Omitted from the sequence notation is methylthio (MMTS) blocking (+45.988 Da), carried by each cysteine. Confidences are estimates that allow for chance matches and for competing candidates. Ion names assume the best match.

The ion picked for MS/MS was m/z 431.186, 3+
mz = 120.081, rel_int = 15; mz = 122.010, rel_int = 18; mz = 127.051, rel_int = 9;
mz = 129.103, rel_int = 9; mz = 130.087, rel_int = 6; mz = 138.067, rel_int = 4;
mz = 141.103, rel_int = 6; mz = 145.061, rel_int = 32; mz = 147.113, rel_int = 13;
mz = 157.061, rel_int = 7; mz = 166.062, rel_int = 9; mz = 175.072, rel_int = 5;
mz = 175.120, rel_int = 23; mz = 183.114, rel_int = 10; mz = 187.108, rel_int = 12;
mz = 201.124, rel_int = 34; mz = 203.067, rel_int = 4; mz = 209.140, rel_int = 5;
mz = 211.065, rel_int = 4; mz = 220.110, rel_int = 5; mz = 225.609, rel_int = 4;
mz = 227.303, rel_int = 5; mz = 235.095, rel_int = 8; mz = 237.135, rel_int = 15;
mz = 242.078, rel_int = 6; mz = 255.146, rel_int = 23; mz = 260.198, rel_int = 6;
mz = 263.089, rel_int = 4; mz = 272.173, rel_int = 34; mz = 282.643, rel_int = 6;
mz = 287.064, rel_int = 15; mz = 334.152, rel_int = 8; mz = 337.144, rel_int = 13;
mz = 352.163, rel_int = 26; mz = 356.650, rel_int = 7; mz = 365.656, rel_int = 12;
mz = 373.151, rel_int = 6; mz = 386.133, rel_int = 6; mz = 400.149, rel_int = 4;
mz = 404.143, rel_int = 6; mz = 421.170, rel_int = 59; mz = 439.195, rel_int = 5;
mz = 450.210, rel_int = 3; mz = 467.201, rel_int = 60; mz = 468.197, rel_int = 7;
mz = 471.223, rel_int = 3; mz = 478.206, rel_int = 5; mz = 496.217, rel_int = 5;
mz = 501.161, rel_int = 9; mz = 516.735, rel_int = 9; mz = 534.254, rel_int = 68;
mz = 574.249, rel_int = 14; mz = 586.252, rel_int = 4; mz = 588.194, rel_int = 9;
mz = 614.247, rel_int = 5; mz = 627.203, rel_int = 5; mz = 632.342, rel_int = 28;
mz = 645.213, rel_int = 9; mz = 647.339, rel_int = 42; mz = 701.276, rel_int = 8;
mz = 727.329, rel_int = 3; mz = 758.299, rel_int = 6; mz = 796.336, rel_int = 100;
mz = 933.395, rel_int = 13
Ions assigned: 127.051 b2-H2O | 145.061 b2 | 175.072 int SD-CO | 175.120 y1 | 203.067 int SD | 209.140 int VH-CO | 235.095 int CI-CO | 237.135 int VH | 242.078 b3-H2O | 255.146 y2-NH3 | 263.089 int CI | 272.173 y2 | 287.064 int HC | 352.163 int DVH | 386.133 int VHC | 400.149 int HCI | 404.143 y3-NH3 | 421.170 y3 | 439.195 int SDVH | 467.201 y7²⁺ | 478.206 b5-H2O | 496.217 b5 | 501.161 int DVHC | 516.735 y8²⁺ | 534.254 y4 | 574.249 y9²⁺ | 627.203 b6-H2O | 645.213 b6 | 647.339 y5 | 758.299 b7 | 796.336 y6 | 933.395 y7
First choice: GSDVHCILCPR
Confidence: 99%
Molecular formula: C51H86N16O15S4
Calculated monoisotopic mass: 1290.5341 Da
Explained intensity: 69%

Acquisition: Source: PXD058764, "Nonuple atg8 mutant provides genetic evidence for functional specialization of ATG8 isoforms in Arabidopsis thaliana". The sample analysed here came from Arabidopsis thaliana. Sample details: strain: Col-0; material: seedlings, 7-day-old; extract: streptavidin pull-down of biotinylated proteins, on-bead trypsin digest. The digest was prepared with trypsin. Run on Orbitrap Exploris 480, fragmented with HCD.